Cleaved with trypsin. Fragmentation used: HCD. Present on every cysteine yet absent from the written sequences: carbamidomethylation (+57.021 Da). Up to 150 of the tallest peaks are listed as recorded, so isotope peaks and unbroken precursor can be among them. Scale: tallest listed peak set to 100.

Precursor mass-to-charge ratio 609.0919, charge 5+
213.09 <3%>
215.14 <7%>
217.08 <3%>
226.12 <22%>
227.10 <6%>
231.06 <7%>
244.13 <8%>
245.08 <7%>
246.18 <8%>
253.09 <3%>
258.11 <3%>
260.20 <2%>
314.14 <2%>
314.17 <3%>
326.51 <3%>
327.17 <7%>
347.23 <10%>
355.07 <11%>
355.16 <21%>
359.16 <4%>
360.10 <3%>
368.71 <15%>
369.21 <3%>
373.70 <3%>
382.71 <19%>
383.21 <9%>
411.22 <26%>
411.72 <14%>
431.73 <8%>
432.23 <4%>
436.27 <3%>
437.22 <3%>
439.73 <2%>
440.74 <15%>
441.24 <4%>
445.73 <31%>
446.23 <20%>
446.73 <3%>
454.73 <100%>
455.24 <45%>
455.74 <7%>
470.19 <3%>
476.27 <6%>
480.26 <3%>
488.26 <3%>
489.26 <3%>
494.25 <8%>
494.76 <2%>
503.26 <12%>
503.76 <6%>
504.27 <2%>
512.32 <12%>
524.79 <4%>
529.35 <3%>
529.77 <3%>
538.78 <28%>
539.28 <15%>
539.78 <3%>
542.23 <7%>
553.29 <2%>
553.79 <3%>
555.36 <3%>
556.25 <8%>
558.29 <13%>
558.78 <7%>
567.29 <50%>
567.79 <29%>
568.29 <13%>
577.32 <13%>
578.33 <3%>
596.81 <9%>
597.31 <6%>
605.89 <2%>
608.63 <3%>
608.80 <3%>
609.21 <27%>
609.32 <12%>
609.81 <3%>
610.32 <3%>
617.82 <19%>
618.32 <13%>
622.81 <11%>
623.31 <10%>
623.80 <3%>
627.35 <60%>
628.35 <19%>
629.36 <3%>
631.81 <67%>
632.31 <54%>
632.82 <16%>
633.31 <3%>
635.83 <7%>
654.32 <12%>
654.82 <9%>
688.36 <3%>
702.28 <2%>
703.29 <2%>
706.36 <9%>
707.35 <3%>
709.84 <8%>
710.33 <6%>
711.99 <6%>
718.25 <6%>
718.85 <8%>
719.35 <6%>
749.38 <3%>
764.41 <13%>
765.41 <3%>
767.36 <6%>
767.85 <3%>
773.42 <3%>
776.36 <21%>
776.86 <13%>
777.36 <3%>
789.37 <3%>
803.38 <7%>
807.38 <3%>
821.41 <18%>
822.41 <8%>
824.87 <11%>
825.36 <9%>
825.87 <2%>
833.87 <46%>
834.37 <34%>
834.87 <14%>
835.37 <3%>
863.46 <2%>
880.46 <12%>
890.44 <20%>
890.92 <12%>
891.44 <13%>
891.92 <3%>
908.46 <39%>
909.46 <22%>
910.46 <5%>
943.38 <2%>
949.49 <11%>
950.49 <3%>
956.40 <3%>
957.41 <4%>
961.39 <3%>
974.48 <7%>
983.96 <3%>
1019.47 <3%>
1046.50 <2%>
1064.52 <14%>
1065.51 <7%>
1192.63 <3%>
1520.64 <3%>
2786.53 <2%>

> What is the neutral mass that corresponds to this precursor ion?
3040.423 Da, where the mass equals 5 times (m/z − 1.00728).

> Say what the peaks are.
y2 +VK	246.18
y3 +T	347.23
y4 +E	476.27
y5 +T	577.32
y6 +E	706.36
y8 +KD	949.49
y9 +D	1064.52
y10++ +K	596.81
y11++ +D	654.32
y12++ +E	718.85
y13++ +D	776.36
y14++ +D	833.87
y14+++	556.25
y19+++	711.99
b4	512.32
b5 +D	627.35
b6 +H	764.41
b6++	382.71
b7++ +G	411.22
b8 +S	908.46
b8++	454.73
b9++ +P	503.26
b10++ +A	538.78
b11++ +G	567.29
b12++ +E	631.81
b13++ +I	688.36
b15++ +DD	803.38
y9-H2O	1046.50
y12-H2O++	709.84
y13-H2O++	767.36
y13-NH3++	767.85
y14-H2O++	824.87
b6-H2O++	373.70
b8-H2O++	445.73
b9-H2O++	494.25
b10-H2O++	529.77
b11-H2O++	558.29
b12-H2O++	622.81
int ED-CO	217.08
int PAG	226.12
int DD	231.06
int DK	244.13
int ED	245.08
int DH	253.09
int AGE	258.11
int PAGE	355.16
int DKD	359.16
int DDE	360.10
b6++ iso1	383.21
b7++ iso1	411.72
b8-H2O++ iso1	446.23
b8-H2O++ iso2	446.73
b8++ iso1	455.24
b8++ iso2	455.74
b9++ iso1	503.76
b10++ iso1	539.28
b10++ iso2	539.78
b11-H2O++ iso1	558.78
b11++ iso1	567.79
b11++ iso2	568.29
y5 iso1	578.33
y10++ iso1	597.31
b12-H2O++ iso1	623.31
b12-H2O++ iso2	623.80
b5 iso1	628.35
b5 iso2	629.36
b12++ iso1	632.31
b12++ iso2	632.82
y11++ iso1	654.82
y12-H2O++ iso1	710.33
y12++ iso1	719.35
b6 iso1	765.41
y13++ iso1	776.86
y13++ iso2	777.36
y14-H2O++ iso1	825.36
y14-H2O++ iso2	825.87
y14++ iso1	834.37
y14++ iso2	834.87
y14++ iso3	835.37
b8 iso1	909.46
b8 iso2	910.46
y8 iso1	950.49
y9 iso1	1065.51

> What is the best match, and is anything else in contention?
#1 RILEDHGSPAGEIDDEDKDKDETETVK [secure]

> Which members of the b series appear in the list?
b4, b5, b6, b7, b8, b9, b10, b11, b12, b13 and b15.